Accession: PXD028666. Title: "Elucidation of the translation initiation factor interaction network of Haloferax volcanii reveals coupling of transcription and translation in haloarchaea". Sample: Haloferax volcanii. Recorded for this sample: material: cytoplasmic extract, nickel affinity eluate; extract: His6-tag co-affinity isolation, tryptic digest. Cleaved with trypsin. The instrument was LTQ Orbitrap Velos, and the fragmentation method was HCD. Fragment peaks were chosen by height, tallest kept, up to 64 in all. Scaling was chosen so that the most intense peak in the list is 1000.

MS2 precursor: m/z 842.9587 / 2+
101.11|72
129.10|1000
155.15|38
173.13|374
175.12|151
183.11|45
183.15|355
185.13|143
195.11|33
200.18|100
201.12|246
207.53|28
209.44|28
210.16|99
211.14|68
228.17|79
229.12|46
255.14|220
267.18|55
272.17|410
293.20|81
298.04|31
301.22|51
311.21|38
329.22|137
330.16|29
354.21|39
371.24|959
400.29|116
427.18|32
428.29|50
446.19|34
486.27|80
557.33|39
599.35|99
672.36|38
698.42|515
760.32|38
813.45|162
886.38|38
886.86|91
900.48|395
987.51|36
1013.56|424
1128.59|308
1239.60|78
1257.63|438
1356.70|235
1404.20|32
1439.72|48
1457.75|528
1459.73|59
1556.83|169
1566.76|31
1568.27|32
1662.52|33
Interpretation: KVTVEDLSDVLDVPR
Conf.: 0.99
Modified residues: none | Precursor mass error: -0.9 ppm | Matched intensity: 74% | Cleavages seen: 14 of 14 | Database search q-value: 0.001 | Residues the ladder does not order: none
Ions assigned: y3 = 371.24; y13 = 1457.75; y6 = 698.42; y11 = 1257.63; y9 = 1013.56; y2 = 272.17; y8 = 900.48; int(VT-CO) = 173.13; y10 = 1128.59; int(VT) = 201.12; y12 = 1356.70; y2-NH3 = 255.14; y14 = 1556.83; y7 = 813.45; y1 = 175.12; b3 = 329.22; a4 = 400.29; a2 = 200.18; b2-H2O = 210.16; y5 = 599.35; y4 = 486.27; b2 = 228.17; a1 = 101.11; b2-NH3 = 211.14; a3 = 301.22; b4 = 428.29; int(VE) = 229.12; int(VT-H2O) = 183.11; y3-NH3 = 354.21; b5 = 557.33; b6 = 672.36; b3-H2O = 311.21; b9 = 987.51; int(TVE) = 330.16